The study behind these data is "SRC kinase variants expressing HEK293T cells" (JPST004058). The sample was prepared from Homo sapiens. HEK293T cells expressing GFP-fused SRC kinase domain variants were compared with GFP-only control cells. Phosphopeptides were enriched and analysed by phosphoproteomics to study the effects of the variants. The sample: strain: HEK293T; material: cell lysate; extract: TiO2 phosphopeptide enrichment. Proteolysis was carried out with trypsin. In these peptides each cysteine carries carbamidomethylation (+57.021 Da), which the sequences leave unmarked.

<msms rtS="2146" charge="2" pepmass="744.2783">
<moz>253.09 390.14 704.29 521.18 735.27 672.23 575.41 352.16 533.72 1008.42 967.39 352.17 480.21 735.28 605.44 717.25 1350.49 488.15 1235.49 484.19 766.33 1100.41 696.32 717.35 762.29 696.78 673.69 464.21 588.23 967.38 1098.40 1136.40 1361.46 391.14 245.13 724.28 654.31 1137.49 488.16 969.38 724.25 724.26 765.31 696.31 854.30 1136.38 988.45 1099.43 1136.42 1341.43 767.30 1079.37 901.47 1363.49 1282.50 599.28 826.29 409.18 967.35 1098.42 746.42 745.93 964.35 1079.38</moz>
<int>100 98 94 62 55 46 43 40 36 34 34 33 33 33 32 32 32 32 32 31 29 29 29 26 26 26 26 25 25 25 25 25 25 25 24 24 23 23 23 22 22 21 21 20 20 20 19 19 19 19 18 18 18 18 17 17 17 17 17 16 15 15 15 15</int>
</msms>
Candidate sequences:
#1 HDVGAY[Phospho]MLMY[Phospho]K: 99%
Modifications: phosphorylation on Y6 and phosphorylation on Y10; Monoisotopic mass: 1486.5427 Da; Error: -0.5 ppm; Share of listed intensity explained: 33%; Bond coverage: 10 of 10; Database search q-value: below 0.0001; Organism: Homo sapiens; Neutral mass: 1486.542 Da; Stretches of unproven order: none
Fragment matches:
b2	253.09
b3	352.16
y2	390.14
b4	409.18
b5	480.21
b8 2+	484.19
y3	521.18
p-H2O 2+	735.28
y5	765.31
a7	826.29
b7	854.30
b8	967.38
y7	1079.38
b9	1098.42
b9 M+1	1099.43
y8	1136.40
b10	1341.43
y10	1350.49